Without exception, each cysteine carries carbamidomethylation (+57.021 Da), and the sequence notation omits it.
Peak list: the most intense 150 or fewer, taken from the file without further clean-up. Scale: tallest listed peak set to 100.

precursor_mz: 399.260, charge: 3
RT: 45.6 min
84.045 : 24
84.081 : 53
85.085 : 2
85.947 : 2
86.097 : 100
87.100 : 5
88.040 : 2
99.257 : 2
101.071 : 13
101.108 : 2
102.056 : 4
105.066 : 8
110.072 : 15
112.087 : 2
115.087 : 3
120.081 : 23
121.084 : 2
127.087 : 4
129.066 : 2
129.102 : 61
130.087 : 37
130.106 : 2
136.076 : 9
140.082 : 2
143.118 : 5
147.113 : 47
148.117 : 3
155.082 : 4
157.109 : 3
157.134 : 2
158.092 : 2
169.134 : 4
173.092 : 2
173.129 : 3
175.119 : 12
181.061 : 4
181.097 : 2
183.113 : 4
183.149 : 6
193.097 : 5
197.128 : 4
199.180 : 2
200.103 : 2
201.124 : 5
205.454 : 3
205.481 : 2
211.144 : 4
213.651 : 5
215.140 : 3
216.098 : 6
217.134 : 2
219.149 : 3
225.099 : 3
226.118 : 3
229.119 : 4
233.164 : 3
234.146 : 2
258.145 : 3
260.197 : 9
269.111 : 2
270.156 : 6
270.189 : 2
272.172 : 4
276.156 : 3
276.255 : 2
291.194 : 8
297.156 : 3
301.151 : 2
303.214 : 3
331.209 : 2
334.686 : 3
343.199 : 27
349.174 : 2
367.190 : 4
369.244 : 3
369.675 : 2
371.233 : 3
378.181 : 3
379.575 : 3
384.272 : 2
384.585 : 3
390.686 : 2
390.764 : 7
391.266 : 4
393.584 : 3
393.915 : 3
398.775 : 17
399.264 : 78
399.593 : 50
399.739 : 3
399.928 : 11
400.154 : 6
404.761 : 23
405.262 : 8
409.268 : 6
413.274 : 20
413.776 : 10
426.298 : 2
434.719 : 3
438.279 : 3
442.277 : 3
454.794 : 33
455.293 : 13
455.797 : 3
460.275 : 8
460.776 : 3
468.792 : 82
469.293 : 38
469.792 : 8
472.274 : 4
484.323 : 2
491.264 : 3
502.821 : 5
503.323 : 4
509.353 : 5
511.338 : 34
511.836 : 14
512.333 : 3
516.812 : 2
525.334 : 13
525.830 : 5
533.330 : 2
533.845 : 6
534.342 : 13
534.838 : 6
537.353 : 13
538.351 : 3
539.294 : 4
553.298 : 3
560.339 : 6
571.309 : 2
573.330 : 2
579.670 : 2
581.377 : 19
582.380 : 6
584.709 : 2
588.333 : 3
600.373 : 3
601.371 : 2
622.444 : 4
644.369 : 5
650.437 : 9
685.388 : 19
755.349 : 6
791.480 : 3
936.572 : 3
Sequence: RLRPITAQLK (secure, 99%)
Chemical formula: C53H98N18O13; Intensity explained: 46%; Bonds covered: 7 of 9; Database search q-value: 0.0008; Neutral mass: 1194.758 Da; Order taken from the database: R1-L2, P4-I5
Assigned peaks:
ion	m/z
y1	147.11
y2	260.20
y5	560.34
b2	270.19
b3	426.30
b3++	213.65
b6++	369.24
b7++	404.76
b8	936.57
b8++	468.79
b9++	525.33
y1-H2O	129.10
y1-NH3	130.09
y3-NH3	371.23
b2-NH3++	127.09
b3-NH3	409.27
b7-NH3	791.48
b8-NH3++	460.28
p-NH3+++	393.58
int TA-H2O	155.08
int TA	173.09
int PI-CO	183.15
int IT-H2O	197.13
int AQ	200.10
int PI	211.14
int IT	215.14
int TAQ	301.15
Q-NH3 immonium	84.05
K-NH3 immonium	84.08
L/I immonium	86.10
Q immonium	101.07
K immonium	101.11
R-NH3 immonium	112.09
K-NH3 immonium isotope	85.09
L/I immonium isotope	87.10
y1-H2O isotope	130.11
y1 isotope	148.12
p-NH3+++ isotope	393.92
b7++ isotope	405.26
b8-NH3++ isotope	460.78
b8++ isotope	469.29
b8++ 2nd isotope	469.79

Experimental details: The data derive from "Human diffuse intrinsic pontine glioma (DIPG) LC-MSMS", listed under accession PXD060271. Taxonomy: Homo sapiens. Enzyme used for proteolysis: trypsin. Instrument: Q Exactive HF (fragmentation by HCD).